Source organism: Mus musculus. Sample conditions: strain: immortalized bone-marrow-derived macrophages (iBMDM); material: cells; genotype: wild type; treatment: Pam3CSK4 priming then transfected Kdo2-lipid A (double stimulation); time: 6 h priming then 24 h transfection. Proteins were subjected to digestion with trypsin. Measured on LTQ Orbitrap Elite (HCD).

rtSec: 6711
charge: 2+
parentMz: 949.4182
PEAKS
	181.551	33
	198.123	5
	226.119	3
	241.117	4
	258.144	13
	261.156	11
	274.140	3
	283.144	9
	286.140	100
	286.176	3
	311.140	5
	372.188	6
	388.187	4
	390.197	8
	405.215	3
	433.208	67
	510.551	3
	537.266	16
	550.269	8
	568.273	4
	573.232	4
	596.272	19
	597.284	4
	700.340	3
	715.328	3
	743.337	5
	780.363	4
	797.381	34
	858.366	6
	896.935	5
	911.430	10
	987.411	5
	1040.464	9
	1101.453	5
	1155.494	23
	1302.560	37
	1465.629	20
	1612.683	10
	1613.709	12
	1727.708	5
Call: (+57.02)-IDFYFDENPYFENK - 0.85
PTMs: carbamidomethylation on the N-terminus | Calculated monoisotopic mass: 1896.8206 Da | Mass error: +0.6 ppm | Measured neutral mass: 1896.822 Da
Identified fragments: {"258.144": "a_2", "261.156": "y_2", "283.144": "internal FY-CO", "286.140": "b_2", "311.140": "internal FY", "372.188": "y_3-H2O", "390.197": "y_3", "405.215": "a_3", "433.208": "b_3", "537.266": "y_4", "568.273": "a_4", "573.232": "internal DFYF", "596.272": "b_4", "743.337": "b_5", "780.363": "y_6-NH3", "797.381": "y_6", "858.366": "b_6", "911.430": "y_7", "987.411": "b_7", "1040.464": "y_8", "1101.453": "b_8", "1155.494": "y_9", "1302.560": "y_10", "1465.629": "y_11", "1612.683": "y_12", "1727.708": "y_13"}